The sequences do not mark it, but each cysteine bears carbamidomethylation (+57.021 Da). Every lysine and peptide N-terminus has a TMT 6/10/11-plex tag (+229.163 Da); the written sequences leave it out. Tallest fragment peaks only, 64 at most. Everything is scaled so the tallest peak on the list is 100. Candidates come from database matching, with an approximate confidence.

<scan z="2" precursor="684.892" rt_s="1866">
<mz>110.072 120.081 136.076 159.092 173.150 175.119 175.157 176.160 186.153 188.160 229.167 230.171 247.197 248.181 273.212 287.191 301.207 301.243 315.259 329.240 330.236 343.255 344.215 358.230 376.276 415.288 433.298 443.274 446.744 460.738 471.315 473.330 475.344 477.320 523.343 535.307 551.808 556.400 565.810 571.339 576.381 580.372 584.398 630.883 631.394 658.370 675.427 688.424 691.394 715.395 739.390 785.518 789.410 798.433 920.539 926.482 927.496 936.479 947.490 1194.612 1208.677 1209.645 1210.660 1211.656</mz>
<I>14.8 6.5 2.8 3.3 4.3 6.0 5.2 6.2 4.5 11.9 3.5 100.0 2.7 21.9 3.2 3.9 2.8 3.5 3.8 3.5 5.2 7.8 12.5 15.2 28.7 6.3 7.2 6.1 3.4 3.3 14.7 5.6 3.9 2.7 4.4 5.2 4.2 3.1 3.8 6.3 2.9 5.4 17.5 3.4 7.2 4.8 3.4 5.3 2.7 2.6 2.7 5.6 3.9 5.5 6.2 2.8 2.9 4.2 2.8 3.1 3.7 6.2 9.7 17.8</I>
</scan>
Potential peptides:
- NVQSMFGK: very high, 99%
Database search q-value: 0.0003; From protein: Integrator complex subunit 14 (INTS14, Q96SY0); Residues: 196-203; Organism: Homo sapiens
Labelled peaks: Imm-F (120.081); intact tag (230.171); b1+ (344.215); y1+ (376.276); a2+ (415.288); y2+ (433.298); b2+ (443.274); b3+ (571.339); y3+ (580.372); b4+ (658.370); b5+ (789.410); y5+ (798.433); y6+ (926.482); b6+ (936.479)

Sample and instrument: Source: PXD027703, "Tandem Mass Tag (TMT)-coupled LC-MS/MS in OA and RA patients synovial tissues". Origin (species): Homo sapiens. Synovial tissue lysed in SDT buffer (SDS, Tris, DTT), trypsin digestion, TMT labelling, high pH reversed-phase fractionation into fractions, LC-MS/MS on Q Exactive. Conditions of this sample: run type: fraction series; material: synovial tissue; mixed groups: rheumatoid arthritis pools and osteoarthritis pools; extract: high pH reversed-phase peptide fraction. The protein sample was treated with trypsin for digestion. Instrument and fragmentation method: Q Exactive, HCD.